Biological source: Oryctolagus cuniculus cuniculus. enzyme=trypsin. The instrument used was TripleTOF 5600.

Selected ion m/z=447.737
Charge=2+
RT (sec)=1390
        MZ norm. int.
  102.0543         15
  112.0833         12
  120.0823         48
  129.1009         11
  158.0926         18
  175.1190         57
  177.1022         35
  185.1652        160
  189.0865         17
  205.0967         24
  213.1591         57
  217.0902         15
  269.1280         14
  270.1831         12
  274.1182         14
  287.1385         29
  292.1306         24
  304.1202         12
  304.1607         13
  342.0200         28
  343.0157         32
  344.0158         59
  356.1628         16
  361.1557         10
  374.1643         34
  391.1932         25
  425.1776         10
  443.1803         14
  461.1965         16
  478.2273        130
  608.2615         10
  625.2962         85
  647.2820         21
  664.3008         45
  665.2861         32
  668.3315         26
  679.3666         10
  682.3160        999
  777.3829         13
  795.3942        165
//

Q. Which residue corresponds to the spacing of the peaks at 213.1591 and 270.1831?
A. Between the peaks lies a gap of 57.0240, matching glycine (G), for which the residue mass is 57.0215.

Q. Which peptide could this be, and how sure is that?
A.
- VLGFSSER, confident, 99%

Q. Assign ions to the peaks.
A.
102.05 → E immonium
120.08 → F immonium
158.09 → y1-NH3
175.12 → y1
177.10 → internal-GF-CO
185.17 → a2
205.10 → internal-GF
213.16 → b2
270.18 → b3
274.12 → internal-GFS-H2O
287.14 → y2-NH3
292.13 → internal-GFS
304.16 → y2
374.16 → y3-NH3
391.19 → y3
461.20 → y4-NH3
478.23 → y4
608.26 → y5-NH3
625.30 → y5
664.30 → y6-H2O
665.29 → y6-NH3
682.32 → y6
777.38 → y7-H2O
795.39 → y7